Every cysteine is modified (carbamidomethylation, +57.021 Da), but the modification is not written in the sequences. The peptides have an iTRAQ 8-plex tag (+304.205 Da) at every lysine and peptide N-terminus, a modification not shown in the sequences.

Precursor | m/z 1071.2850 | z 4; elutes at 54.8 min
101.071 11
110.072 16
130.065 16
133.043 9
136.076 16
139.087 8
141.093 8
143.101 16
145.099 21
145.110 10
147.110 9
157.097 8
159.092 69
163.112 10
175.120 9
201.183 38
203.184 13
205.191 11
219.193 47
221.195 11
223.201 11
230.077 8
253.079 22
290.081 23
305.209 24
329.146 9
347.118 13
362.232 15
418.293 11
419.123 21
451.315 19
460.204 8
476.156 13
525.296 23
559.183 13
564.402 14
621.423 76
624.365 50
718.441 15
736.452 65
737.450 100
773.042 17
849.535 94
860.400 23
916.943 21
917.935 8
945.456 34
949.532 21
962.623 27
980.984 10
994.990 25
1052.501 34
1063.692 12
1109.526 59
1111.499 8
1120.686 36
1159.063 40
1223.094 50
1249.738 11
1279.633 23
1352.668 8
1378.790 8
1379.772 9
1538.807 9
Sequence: GYVLPDQGSMHDDLGVDNVQLWCEEGTILDGKL
Probability correct: 99%
Modifications: only the fixed ones | Elemental formula: C173[13C]14H293N47[15N]2O61S2 | Theoretical neutral mass: 4281.1183 Da | Precursor mass error: -1.7 ppm | Bond coverage: 24 of 32 | Source protein: Vitelline membrane outer layer 1-like protein (C7M84_016061, A0A423SP77) | Protein positions: 111-143 | Taxon: Penaeus vannamei | Precursor neutral mass: 4281.111 Da | Order taken from the database: P5-D6, Q7-M10, H11-D13, G26-T27, K32-L33
Matched peaks:
564.402: y2
621.423: y3
736.452: y4
849.535: y5
962.623: y6
1120.686: y8
1249.738: y9
1378.790: y10
1538.807: y11
980.984: y32++++
362.232: b1
525.296: b2
624.365: b3
737.450: b4
949.532: b6
1352.668: b10
860.400: b13++
916.943: b14++
945.456: b15++
994.990: b16++
1052.501: b17++
1109.526: b18++
1159.063: b19++
1223.094: b20++
1279.633: b21++
718.441: y4-H2O
157.097: int. GV
230.077: int. DN
290.081: int. CE
329.146: int. VDN
347.118: int. WC
419.123: int. CEE
460.204: int. LWC
101.071: Imm-Q
110.072: Imm-H
133.043: Imm-C(cam)
136.076: Imm-Y
159.092: Imm-W

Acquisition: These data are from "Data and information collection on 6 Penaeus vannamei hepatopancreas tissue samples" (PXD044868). Sample organism: Penaeus vannamei. Conditions of this sample: material: hepatopancreas; treatment: white spot syndrome virus infection; time: 12 h post infection. The proteins underwent trypsin digestion. Mass spectrometer used: Q Exactive HF.